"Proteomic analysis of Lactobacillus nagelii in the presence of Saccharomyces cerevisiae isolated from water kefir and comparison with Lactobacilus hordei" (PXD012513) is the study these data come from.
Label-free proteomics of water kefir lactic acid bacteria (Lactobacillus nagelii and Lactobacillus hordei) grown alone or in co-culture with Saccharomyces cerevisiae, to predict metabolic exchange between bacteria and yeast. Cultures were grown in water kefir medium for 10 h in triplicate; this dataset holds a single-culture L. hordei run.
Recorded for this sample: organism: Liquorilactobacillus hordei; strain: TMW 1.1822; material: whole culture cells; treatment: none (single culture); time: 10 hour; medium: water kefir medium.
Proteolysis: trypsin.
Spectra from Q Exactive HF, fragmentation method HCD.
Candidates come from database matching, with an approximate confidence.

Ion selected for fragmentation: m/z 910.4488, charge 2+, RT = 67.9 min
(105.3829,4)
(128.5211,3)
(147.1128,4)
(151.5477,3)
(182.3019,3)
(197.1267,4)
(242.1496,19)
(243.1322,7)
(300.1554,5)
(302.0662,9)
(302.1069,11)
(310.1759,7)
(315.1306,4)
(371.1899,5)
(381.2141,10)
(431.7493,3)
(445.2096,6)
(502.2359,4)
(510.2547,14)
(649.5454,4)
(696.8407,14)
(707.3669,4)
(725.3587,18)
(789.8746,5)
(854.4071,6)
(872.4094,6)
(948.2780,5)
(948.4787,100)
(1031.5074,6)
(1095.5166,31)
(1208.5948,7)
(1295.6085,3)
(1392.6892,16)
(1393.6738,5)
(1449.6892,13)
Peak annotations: 147.1128 = y1, 310.1759 = y2, 381.2141 = y3, 510.2547 = y4, 948.4787 = y9, 1095.5166 = y10, 1208.5948 = y11, 1295.6085 = y12, 1392.6892 = y13, 696.8407 = y13(2+), 1449.6892 = y14, 725.3587 = y14(2+), 789.8746 = y15(2+), 242.1496 = b3, 371.1899 = b4, 872.4094 = b9, 1031.5074 = y10-64, 707.3669 = b8-18, 854.4071 = b9-18, 243.1322 = int LE, 300.1554 = int LEG, 445.2096 = int PSLM[+15.9949]
Likeliest peptide: GALEGPSLM[+15.9949]PGGQVEAYK
Probability correct: 0.99
Mods: oxidation on M9; Elemental formula: C79H126N20O27S; Precursor mass error: +0.5 ppm; Explained intensity: 83%; Bond coverage: 11 of 17; Species: Liquorilactobacillus hordei; Order taken from the database: G1-L3, P10-V14